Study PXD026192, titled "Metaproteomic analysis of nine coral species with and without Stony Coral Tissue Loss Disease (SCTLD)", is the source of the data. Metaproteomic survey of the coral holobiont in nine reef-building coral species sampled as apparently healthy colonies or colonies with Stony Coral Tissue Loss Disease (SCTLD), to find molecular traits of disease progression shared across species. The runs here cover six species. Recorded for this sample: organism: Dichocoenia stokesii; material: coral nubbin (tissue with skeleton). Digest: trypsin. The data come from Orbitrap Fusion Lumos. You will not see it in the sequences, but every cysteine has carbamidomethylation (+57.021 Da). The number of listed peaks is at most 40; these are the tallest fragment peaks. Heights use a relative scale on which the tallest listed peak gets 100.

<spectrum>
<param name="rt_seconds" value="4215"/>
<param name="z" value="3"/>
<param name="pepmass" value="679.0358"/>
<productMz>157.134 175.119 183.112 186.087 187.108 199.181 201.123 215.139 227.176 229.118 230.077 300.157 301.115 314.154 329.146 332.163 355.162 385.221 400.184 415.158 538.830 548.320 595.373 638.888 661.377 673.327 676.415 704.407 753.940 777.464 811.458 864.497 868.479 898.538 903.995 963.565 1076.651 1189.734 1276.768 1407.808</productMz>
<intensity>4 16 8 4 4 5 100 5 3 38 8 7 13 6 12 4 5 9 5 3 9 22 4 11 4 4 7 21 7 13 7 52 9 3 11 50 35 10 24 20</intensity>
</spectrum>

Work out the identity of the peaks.
175.119  y1 +R
548.320  y4 +PYI
676.415  y5 +K
777.464  y6 +T
864.497  y7 +S
963.565  y8 +V
1076.651  y9 +L
538.830  y9++
1189.734  y10 +L
595.373  y10++
1276.768  y11 +S
638.888  y11++
1407.808  y12 +M
704.407  y12++
753.940  y13++ +V
811.458  y14++ +D
868.479  y15++ +N
903.995  y16++ +A
229.118  b2 +DL
300.157  b3 +A
201.123  a2
186.087  internal-AN
187.108  internal-VS
199.181  internal-LL-CO
227.176  internal-LL
230.077  internal-ND
301.115  internal-AND
314.154  internal-MSL-H2O
329.146  internal-NDV
332.163  internal-MSL
400.184  internal-ANDV

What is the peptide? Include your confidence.
DLANDVMSLLVSTKPYIR
Estimated probability: 99%

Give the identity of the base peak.
m/z 201.123 is labelled a2, which refers to the first 2 residues (DL), charge 1+, minus CO.

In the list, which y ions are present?
y1, y4, y5, y6, y7, y8, y9, y10, y11, y12, y13, y14, y15 and y16.